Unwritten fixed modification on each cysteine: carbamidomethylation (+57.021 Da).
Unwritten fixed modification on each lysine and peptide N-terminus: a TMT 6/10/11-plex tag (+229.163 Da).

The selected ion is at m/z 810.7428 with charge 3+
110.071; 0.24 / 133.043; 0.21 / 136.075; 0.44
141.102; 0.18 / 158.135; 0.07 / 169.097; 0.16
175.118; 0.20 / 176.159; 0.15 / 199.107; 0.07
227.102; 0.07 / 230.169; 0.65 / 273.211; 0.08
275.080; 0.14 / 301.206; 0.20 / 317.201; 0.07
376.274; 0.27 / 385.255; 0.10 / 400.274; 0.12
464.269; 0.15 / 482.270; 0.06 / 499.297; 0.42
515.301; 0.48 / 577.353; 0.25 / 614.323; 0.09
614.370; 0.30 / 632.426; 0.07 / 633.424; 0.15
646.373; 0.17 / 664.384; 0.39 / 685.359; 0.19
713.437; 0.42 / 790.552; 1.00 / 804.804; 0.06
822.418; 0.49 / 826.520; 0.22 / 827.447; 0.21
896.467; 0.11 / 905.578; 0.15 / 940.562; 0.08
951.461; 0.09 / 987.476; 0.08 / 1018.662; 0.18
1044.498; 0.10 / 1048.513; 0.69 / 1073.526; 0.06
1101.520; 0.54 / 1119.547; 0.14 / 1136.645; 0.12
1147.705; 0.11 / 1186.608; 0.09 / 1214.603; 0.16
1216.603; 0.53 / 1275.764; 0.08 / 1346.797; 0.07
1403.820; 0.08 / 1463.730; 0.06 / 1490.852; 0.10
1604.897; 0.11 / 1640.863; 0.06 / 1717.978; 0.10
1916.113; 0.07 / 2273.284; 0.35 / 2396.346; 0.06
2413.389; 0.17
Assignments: 110.071 [imm H], 133.043 [imm C(cam)], 136.075 [imm Y], 141.102 [int PA-CO], 169.097 [int PA], 175.118 [y1], 199.107 [int PE-CO], 227.102 [int PE], 230.169 [tag ion], 275.080 [int CGG], 317.201 [b1], 385.255 [y3], 464.269 [b2], 482.270 [y4-NH3], 499.297 [y4], 577.353 [b3], 614.323 [y5], 646.373 [b4-H2O], 664.384 [b4], 685.359 [y6], 822.418 [y7], 827.447 [b5], 951.461 [y8], 987.476 [b6], 1044.498 [b7], 1048.513 [y9], 1073.526 [a8], 1101.520 [b8], 1119.547 [y10], 1186.608 [a9], 1214.603 [b9], 1216.603 [y11]
Peptide call: SFLSYCGGLPAPEHADNPLR
Confidence: 99%
Modifications: only the fixed ones; Molecular formula: C105[13C]4H165N28[15N]O32S; Theoretical neutral mass: 2429.2001 Da; Error: +2.7 ppm; Intensity explained: 57%; Bonds covered: 18 of 19; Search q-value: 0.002; Source protein: Uncharacterized protein (NEMVEDRAFT_v1g235305, A7SDG1); Measured neutral mass: 2429.207 Da; Stretches of unproven order: P18-L19

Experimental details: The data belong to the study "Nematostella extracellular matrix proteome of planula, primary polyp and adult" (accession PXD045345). Material from Nematostella vectensis was analysed. Sample conditions: material: decellularized mesoglea (extracellular matrix). For digestion, trypsin was used. The instrument in this experiment was Q Exactive.